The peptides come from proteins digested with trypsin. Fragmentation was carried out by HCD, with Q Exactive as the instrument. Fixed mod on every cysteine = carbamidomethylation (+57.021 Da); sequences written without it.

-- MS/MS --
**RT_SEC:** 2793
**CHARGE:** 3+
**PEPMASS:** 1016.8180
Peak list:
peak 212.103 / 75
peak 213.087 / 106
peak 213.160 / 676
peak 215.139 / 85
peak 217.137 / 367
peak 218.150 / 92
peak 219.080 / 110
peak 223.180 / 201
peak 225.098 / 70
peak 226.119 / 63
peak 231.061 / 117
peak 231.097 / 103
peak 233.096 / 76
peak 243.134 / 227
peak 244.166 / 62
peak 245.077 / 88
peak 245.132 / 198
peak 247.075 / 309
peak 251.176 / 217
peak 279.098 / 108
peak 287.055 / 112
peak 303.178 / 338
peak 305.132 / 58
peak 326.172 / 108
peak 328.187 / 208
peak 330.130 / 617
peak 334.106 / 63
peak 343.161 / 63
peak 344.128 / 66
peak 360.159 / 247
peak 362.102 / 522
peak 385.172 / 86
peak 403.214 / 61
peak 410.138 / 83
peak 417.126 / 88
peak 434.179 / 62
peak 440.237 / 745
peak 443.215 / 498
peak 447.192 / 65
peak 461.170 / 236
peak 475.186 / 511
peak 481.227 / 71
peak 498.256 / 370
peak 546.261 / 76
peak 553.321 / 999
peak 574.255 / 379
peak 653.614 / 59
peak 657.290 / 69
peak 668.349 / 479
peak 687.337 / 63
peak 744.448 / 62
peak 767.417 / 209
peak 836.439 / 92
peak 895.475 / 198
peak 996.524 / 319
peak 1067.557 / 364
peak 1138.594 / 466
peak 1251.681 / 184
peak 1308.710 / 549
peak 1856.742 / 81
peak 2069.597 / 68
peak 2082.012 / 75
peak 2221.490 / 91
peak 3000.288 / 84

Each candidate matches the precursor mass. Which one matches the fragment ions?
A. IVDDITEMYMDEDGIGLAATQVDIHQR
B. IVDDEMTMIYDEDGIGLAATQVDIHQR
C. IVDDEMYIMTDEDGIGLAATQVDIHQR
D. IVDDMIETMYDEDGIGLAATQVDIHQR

The answer is D, IVDDMIETMYDEDGIGLAATQVDIHQR. The b and y ions that match come to 14 for A, 14 for B, 14 for C and 16 for D.

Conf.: very high, 99%
Assignments: y2 at 303.178, y3 at 440.237, y4 at 553.321, y5 at 668.349, y6 at 767.417, y7 at 895.475, y8 at 996.524, y9 at 1067.557, y10 at 1138.594, y11 at 1251.681, y12 at 1308.710, b2 at 213.160, b3 at 328.187, b4 at 443.215, b5 at 574.255, b6 at 687.337, a5 at 546.261, internal ET-18 at 213.087, internal IE-28 at 215.139, internal MI-28 at 217.137, internal DM-28 at 219.080, internal DD at 231.061, internal ET at 231.097, internal TM at 233.096, internal IE at 243.134, internal DE at 245.077, internal MI at 245.132, internal DM at 247.075, internal YD at 279.098, internal VDD at 330.130, internal QVD at 343.161, internal DMI at 360.159, internal DDM at 362.102, internal MYD at 410.138, internal DEDG at 417.126, internal VDDM at 461.170, internal DDMI at 475.186